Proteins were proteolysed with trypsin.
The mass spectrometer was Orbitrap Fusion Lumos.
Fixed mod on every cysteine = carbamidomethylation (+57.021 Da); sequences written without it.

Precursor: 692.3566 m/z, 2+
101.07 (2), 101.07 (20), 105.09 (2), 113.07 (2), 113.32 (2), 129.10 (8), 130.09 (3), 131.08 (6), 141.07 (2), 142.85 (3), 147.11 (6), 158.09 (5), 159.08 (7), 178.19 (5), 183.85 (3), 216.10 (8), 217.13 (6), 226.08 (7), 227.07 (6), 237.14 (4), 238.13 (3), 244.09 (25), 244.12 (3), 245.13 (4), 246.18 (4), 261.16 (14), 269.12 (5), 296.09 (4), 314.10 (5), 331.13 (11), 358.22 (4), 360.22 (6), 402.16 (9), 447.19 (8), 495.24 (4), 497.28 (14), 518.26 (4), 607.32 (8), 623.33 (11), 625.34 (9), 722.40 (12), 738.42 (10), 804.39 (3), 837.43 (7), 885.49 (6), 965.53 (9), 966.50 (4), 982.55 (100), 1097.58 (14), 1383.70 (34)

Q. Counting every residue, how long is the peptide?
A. Length: 12 residues.

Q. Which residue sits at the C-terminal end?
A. K, lysine.

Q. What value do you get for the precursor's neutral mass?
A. The m/z less the proton mass (1.00728), all multiplied by 2, is 1382.699 Da.

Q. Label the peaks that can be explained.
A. 982.55 y8, 1383.70 p, 244.09 internal QD, 101.07 imm. Q, 497.28 y4, 261.16 y2, 1097.58 y9, 722.40 internal PFLQHV, 331.13 internal SQD, 623.33 internal PFLQH, 738.42 y6, 625.34 y5, 402.16 b4, 965.53 y8-17, 129.10 y1-18, 216.10 internal SQ, 159.08 b2, 885.49 y7, 147.11 y1, 131.08 a2, 217.13 internal PF-28, 360.22 y3, 269.12 b3-18, 245.13 internal PF, 237.14 internal HV, 130.09 y1-17, 141.07 b2-18

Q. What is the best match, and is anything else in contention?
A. ASQDPFLQHVNK
Conf.: confident

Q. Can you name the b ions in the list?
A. b2 and b4.

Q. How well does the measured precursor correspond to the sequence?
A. The calculated value is m/z 692.3544, and the resulting error is +3.2 ppm.